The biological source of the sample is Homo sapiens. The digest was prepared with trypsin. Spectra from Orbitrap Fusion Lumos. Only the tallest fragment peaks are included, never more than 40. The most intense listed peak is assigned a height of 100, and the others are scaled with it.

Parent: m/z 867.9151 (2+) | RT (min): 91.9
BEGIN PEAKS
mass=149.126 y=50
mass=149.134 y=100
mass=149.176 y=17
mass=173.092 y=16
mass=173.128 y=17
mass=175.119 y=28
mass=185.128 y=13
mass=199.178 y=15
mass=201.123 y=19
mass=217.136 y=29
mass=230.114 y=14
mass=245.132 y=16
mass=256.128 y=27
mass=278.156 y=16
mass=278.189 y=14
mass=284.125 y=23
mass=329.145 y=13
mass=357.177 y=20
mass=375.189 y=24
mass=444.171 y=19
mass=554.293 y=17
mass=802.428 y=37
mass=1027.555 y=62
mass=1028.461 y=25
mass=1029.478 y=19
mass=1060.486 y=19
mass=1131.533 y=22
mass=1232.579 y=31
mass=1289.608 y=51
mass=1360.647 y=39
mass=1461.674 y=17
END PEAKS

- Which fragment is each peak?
  y2 +MK 278.16, y4 +YI 554.29, y6 +FT 802.43, y8 +EE 1060.49, y9 +A 1131.53, y10 +T 1232.58, y11 +G 1289.61, y12 +A 1360.65, y13 +T 1461.67, b4 375.19, b3-H2O 256.13, b4-H2O 357.18, TAG internal 230.11

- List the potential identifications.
  SSVTAGTAEEFTYIMK
Match probability: 0.99
Close rivals: none found

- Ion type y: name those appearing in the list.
  y2, y4, y6, y8, y9, y10, y11, y12 and y13.

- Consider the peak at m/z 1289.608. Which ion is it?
  At m/z 1289.608 the ion is y11, which denotes the last 11 residues (GTAEEFTYIMK), charge 1+.

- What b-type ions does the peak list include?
  b4.